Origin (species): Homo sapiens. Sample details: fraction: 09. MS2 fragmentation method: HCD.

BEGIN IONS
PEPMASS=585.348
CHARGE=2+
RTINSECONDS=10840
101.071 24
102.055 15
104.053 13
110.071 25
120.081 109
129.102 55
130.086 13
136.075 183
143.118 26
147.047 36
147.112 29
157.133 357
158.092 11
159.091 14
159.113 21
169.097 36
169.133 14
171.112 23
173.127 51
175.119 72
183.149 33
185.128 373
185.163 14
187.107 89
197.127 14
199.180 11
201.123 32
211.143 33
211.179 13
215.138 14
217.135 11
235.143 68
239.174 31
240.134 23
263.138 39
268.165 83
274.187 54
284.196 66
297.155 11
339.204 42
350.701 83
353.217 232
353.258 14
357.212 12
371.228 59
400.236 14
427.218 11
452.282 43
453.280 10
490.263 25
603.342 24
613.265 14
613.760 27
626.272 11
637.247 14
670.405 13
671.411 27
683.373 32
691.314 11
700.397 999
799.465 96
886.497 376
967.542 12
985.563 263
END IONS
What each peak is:
m/z 175.119: y1 +R
m/z 274.187: y2 +V
m/z 490.263: y4 +SE
m/z 603.342: y5 +L
m/z 700.397: y6 +P
m/z 350.701: y6^2
m/z 799.465: y7 +V
m/z 400.236: y7^2
m/z 886.497: y8 +S
m/z 985.563: y9 +V
m/z 185.128: b2 +AI
m/z 284.196: b3 +V
m/z 371.228: b4 +S
m/z 158.092: y1-17
m/z 683.373: y6-17
m/z 353.217: b4-18
m/z 452.282: b5-18
m/z 157.133: a2
m/z 159.113: int VS-28
m/z 169.097: int VS-18
m/z 169.133: int VP-28
m/z 173.127: int LS-28
m/z 183.149: int PL-28
m/z 187.107: int VS
m/z 197.127: int VP
m/z 201.123: int LS
m/z 211.143: int PL
m/z 427.218: int PLSE
m/z 102.055: imm E
Potential peptides:
* AIVSVPLSEVR 99%
PTMs: none; Elemental formula: C52H92N14O16; Bond coverage: 8 of 10; Protein: Inositol 1,4,5-trisphosphate-gated calcium channel ITPR2 (ITPR2, Q14571); Residues: 430-440; Measured neutral mass: 1168.681 Da; Stretches of unproven order: A1-I2, S8-E9